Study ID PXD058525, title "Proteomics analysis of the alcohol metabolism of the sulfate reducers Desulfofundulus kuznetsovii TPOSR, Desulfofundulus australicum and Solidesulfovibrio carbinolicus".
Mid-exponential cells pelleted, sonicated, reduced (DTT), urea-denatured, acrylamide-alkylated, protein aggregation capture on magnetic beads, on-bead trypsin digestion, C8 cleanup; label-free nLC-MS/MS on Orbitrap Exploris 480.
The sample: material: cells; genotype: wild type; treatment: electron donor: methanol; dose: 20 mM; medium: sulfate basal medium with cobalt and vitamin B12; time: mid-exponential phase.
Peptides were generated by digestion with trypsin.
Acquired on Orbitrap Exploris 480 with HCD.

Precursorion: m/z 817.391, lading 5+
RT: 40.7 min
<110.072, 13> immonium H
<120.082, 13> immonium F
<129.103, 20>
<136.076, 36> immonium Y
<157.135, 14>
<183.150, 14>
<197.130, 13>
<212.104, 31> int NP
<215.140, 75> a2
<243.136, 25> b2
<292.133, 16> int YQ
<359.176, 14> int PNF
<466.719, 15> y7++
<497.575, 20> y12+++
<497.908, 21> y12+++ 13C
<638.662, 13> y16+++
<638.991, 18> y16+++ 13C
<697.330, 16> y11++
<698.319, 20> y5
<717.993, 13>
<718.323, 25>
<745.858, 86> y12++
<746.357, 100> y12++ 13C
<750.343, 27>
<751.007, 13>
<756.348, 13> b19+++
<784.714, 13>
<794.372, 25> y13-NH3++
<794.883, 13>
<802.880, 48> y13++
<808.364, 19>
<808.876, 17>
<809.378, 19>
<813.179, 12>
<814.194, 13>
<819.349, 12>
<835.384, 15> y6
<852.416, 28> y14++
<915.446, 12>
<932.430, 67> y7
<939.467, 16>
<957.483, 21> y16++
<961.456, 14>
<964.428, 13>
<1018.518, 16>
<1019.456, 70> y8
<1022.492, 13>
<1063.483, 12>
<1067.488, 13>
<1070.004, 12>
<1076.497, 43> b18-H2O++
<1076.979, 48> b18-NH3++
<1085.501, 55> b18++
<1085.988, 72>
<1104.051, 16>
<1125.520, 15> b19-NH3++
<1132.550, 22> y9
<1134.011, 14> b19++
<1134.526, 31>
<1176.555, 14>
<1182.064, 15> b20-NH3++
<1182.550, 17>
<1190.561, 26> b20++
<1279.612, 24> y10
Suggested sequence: EIYQPWHTFKDNVGISTDPIVNPNFISPHNFMMR + a calcium ion in place of two protons (+37.947 Da) (site open), tentative
Precursor neutral mass: 4081.919 Da